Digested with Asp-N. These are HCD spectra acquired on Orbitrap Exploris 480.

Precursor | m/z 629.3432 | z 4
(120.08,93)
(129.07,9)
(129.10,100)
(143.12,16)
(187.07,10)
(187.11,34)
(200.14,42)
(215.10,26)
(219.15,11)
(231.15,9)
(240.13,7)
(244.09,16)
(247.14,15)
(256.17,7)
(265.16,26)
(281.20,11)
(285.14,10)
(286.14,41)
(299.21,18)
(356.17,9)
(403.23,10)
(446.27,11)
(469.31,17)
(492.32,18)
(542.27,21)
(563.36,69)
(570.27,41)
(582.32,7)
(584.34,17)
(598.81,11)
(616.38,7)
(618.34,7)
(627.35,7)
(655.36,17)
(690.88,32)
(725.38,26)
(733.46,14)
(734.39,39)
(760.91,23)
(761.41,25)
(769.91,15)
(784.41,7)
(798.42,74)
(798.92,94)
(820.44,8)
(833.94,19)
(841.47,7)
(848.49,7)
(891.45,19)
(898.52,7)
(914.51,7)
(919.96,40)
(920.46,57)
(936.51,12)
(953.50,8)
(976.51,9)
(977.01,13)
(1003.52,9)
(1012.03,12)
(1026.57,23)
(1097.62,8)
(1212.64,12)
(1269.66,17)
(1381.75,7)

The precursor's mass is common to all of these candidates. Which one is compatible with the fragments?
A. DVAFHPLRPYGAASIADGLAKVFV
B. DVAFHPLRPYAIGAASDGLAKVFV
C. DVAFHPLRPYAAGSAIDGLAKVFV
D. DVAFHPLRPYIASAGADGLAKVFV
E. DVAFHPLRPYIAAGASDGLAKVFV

The answer is DVAFHPLRPYIASAGADGLAKVFV, option D. b and y ions that find a matching peak: 16 for A, 16 for B, 15 for C, 20 for D and 17 for E.

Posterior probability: 0.99
Ion assignments: 120.08 is immonium F; 129.07 is int. AG; 187.07 is int. AD; 187.11 is a2; 200.14 is int. AK; 215.10 is b2; 244.09 is int. GAD; 247.14 is y2-H2O; 265.16 is y2; 285.14 is int. FH; 286.14 is b3; 299.21 is int. AKV; 356.17 is int. AFH; 446.27 is int. AKVF; 492.32 is y4; 542.27 is a5; 563.36 is y5; 570.27 is b5; 598.81 is b10++; 655.36 is b11++; 690.88 is b12++; 725.38 is b13-H2O++; 733.46 is y7; 734.39 is b13++; 760.91 is b14-H2O++; 761.41 is b14-H2O++ iso1; 769.91 is b14++; 798.42 is b15++; 798.92 is b15++ iso1; 833.94 is b16++; 848.49 is y8; 891.45 is b17++; 919.96 is b18++; 920.46 is b18++ iso1; 936.51 is b8; 976.51 is b19++; 977.01 is b19++ iso1; 1003.52 is b20-NH3++; 1012.03 is b20++